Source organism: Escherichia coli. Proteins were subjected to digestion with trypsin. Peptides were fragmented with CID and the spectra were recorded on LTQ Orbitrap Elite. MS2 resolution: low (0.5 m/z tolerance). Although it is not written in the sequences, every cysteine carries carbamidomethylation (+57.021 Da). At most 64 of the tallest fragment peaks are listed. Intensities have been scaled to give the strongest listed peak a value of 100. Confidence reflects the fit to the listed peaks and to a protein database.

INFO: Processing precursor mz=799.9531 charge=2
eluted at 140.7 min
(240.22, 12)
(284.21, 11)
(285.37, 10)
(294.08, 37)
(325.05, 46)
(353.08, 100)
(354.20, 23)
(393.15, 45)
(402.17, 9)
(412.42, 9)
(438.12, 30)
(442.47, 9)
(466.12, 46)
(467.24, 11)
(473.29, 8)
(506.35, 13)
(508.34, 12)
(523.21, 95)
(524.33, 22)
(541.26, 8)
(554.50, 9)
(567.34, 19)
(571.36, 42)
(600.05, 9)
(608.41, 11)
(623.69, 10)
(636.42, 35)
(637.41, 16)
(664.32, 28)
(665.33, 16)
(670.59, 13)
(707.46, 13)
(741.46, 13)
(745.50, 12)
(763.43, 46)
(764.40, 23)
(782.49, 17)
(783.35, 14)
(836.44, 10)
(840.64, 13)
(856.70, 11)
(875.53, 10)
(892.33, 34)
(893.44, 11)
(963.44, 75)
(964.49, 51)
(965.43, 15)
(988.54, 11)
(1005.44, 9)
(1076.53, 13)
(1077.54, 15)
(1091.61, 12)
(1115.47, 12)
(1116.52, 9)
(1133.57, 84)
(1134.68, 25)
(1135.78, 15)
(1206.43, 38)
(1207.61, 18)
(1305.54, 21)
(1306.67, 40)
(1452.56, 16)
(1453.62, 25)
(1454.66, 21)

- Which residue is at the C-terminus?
  K = lysine.

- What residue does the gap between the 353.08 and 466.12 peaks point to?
  They sit 113.04 apart, and that matches leucine or isoleucine (L/I) (residue mass 113.08).

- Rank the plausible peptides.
  - (-17.03)-QQIIGLAEVRDVFK (99%)

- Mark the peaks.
  y2 294.08; a3 325.05; b3 353.08; b3 13C 354.20; y3 393.15; b4 466.12; b4 13C 467.24; b5 523.21; b5 13C 524.33; y10^2+ 567.34; y11^2+ 623.69; b6 636.42; b6 13C 637.41; y5 664.32; y5 13C 665.33; b7 707.46; y6 763.43; y6 13C 764.40; b8 836.44; y7 892.33; y7 13C 893.44; y8 963.44; y8 13C 964.49; y9 1076.53; b10 1091.61; y10 1133.57; y10 13C 1134.68; b11 1206.43; b11 13C 1207.61; b12 1305.54; b13 1452.56

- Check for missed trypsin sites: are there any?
  1 missed, following R10.

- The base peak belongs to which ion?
  The annotation at m/z 353.08 is b3, which stands for the first 3 residues (QQI), charge 1+.

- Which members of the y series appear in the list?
  y2, y3, y5, y6, y7, y8, y9, y10 and y11.